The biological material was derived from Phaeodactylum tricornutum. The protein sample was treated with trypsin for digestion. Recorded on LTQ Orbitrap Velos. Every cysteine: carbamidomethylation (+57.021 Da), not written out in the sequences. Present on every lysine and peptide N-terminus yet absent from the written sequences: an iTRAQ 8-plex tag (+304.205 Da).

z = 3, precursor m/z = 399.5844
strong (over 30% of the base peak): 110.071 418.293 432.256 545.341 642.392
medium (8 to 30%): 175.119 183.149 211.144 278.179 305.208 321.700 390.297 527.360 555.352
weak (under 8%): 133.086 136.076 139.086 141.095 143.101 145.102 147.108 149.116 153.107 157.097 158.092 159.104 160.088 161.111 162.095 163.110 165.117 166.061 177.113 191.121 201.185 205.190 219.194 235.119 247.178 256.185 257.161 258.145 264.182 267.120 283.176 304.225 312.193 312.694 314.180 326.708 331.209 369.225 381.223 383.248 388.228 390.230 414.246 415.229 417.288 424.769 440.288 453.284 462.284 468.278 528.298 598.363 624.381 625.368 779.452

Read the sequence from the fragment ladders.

Given a precursor m/z of 399.5844 and a charge of 3+, the neutral mass equals 1195.731 Da.

y series, read from the C-terminus, starting from water plus a proton (19.018):
y1 175.119: +156.101 = R
y 331.209: +156.090 = a gap that may be R, or G + V (this step gives no order)
y 432.256: +101.047 = T
y 545.341: +113.085 = L/I
y 642.392: +97.051 = P
y 779.452: +137.060 = H
MH+ exceeds the last y ion by 417.29, corresponding to L/I with the terminal +304.21

b ions in order from the N-terminus, measured from a proton (1.007):
b1 418.293: +417.286 = L/I with the terminal +304.21
b2 555.352: +137.059 = H

Together the steps give LHPLT[156.090]R, with each open stretch written as its mass. Leu and Ile weigh the same, so both are written L.

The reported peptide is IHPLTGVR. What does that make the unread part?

156.090: GV, 156.090 by calculation
Whole peptide: calculated 1195.734 Da, measured 1195.731.

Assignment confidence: 0.99
Ion assignments: 175.119: y1, 331.209: y3, 432.256: y4, 545.341: y5, 642.392: y6, 321.700: y6++, 779.452: y7, 390.230: y7++, 418.293: b1, 555.352: b2, 278.179: b2++, 326.708: b3++, 383.248: b4++, 462.284: b6++, 158.092: y1-NH3, 257.161: y2-NH3, 314.180: y3-NH3, 414.246: y4-H2O, 415.229: y4-NH3, 624.381: y6-H2O, 625.368: y6-NH3, 312.694: y6-H2O++, 381.223: y7-H2O++, 424.769: b5-H2O++, 453.284: b6-H2O++, 390.297: a1, 527.360: a2, 157.097: internal-GV, 183.149: internal-PL-CO, 211.144: internal-PL, 235.119: internal-HP, 258.145: internal-TGV, 312.193: internal-PLT, 468.278: internal-PLTGV, 110.071: immonium H